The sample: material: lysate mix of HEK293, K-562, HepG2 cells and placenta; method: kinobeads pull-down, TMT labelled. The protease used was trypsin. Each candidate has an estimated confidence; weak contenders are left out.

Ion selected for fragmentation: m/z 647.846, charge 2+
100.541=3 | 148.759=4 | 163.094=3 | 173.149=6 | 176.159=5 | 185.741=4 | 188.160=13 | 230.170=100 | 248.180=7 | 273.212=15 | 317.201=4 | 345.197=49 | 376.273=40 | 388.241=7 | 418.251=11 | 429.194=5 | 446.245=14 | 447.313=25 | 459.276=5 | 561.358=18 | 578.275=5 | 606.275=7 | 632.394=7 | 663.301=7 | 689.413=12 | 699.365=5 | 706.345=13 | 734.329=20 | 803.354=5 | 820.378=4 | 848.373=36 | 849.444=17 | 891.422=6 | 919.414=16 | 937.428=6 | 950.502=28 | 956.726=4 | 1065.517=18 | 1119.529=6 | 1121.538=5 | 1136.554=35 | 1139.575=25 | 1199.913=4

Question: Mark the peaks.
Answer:
mz,ion
376.273,y1
447.313,y2
561.358,y3
632.394,y4
689.413,y5
849.444,y6
950.502,y7
345.197,b1
446.245,b2
606.275,b3
663.301,b4
734.329,b5
848.373,b6
919.414,b7
317.201,a1
418.251,a2
578.275,a3
820.378,a6
891.422,a7
230.170,whole tag

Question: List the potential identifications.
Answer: (tmt)-DTC(cam)GANAK(tmt) [firm]

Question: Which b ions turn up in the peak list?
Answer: b1, b2, b3, b4, b5, b6 and b7.